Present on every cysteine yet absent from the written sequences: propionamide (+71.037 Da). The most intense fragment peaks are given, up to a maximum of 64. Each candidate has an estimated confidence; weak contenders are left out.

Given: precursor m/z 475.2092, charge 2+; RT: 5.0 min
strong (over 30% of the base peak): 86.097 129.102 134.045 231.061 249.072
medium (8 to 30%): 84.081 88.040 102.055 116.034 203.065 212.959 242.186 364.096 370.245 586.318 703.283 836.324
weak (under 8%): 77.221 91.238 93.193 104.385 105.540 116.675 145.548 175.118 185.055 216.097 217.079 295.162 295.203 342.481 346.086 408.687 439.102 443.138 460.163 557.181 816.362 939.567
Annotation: 134.045 = y1 +D, 249.072 = y2 +D, 364.096 = y3 +D, 836.324 = y7, 242.186 = b2 +LK, 370.245 = b3 +Q, 586.318 = b5 +SE, 816.362 = b7 +DD, 408.687 = b7^2+, 116.034 = y1-H2O, 231.061 = y2-H2O, 346.086 = y3-H2O, 216.097 = internal QS, 217.079 = internal SE, 460.163 = internal QSED, 84.081 = K-NH3 immonium, 86.097 = L/I immonium, 88.040 = D immonium, 102.055 = E immonium
Peptide: LKQSEDDD
Confidence in the match: 99%
Modifications: none
Elemental formula: C37H60N10O19
Theoretical neutral mass: 948.4036 Da
Error: +0.2 ppm
Backbone bonds with an ion: 6 of 7
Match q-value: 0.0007
Source protein: ATPase inhibitor, mitochondrial (ATP5IF1, P01096)
Position in protein: 102-109
Species: Bos taurus
Residues the ladder does not order: S4-E5

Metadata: The sample comes from Bos taurus. Sample details: strain: German Holstein; material: kidney cortex and medulla; medium: total mixed ration, 15% crude protein. Protein digestion was performed with trypsin. Measured on Q Exactive HF.